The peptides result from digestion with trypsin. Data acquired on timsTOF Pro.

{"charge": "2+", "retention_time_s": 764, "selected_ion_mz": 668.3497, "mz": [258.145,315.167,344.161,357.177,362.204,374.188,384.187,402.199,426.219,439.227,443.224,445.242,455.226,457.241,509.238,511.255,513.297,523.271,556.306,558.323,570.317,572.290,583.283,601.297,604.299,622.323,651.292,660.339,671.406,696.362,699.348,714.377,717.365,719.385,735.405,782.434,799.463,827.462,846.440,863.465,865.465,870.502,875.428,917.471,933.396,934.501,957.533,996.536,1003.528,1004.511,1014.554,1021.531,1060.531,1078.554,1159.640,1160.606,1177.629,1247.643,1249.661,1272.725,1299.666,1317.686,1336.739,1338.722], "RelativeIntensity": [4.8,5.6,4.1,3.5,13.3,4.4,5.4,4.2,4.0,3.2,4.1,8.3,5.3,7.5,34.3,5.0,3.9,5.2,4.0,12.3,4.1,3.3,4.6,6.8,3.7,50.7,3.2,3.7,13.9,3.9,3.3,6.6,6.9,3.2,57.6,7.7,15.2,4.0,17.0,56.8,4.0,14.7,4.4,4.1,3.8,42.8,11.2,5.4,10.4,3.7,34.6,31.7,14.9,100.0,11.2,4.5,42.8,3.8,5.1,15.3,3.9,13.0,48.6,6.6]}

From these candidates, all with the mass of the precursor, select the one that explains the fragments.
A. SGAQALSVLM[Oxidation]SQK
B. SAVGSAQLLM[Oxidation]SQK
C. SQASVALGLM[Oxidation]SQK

Choose B, SAVGSAQLLM[Oxidation]SQK.

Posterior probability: 99%
Ions assigned:
y3	362.204
y4	509.238
y5	622.323
y6	735.405
y7	863.465
y8	934.501
y9	1021.531
y10	1078.554
y11	1177.629
b3	258.145
b4	315.167
b5	402.199
b7	601.297
b8	714.377
b9	827.462
y4-CH4SO	445.242
y5-CH4SO	558.323
y6-CH4SO	671.406
y7-NH3	846.440
y8-CH4SO	870.502
y8-NH3	917.471
y9-CH4SO	957.533
y9-H2O	1003.528
y9-NH3	1004.511
y10-CH4SO	1014.554
y11-NH3	1160.606
b5-H2O	384.187
b6-H2O	455.226
b7-H2O	583.283
b8-H2O	696.362
a9	799.463